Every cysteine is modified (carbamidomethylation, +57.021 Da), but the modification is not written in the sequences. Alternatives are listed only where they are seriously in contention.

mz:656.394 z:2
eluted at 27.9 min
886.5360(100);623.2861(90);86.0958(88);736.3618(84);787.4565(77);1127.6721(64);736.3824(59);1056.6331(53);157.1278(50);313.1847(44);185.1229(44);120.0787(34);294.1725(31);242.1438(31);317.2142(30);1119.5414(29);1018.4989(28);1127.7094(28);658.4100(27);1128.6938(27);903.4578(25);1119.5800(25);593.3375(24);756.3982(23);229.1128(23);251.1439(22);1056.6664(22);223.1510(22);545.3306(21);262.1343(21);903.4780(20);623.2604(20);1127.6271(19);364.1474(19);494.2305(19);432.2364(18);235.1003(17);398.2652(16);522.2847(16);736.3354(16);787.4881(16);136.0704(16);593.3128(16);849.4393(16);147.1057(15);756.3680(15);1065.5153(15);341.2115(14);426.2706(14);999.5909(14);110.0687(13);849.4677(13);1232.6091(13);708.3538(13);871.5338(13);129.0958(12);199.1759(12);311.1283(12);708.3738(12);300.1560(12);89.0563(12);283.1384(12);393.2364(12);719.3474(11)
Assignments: 86.0958 imm. L/I, 157.1278 a2, 185.1229 b2, 313.1847 b4, 317.2142 y3, 341.2115 internal AGLV, 426.2706 b5, 432.2364 y4, 545.3306 y5, 658.4100 y6, 787.4565 y7, 886.5360 y8, 999.5909 y9, 1056.6331 y10, 1127.6721 y11, 1128.6938 y11 iso1
Candidates:
#1 AIAGLVEILDGLK	0.99
Elemental formula: C60H106N14O18 | Backbone bonds with an ion: 9 of 12 | Observed mass: 1310.773 Da

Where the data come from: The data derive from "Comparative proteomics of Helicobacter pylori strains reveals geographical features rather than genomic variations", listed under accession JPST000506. Conditions of this sample: organism: Helicobacter pylori. The proteins had been digested by trypsin.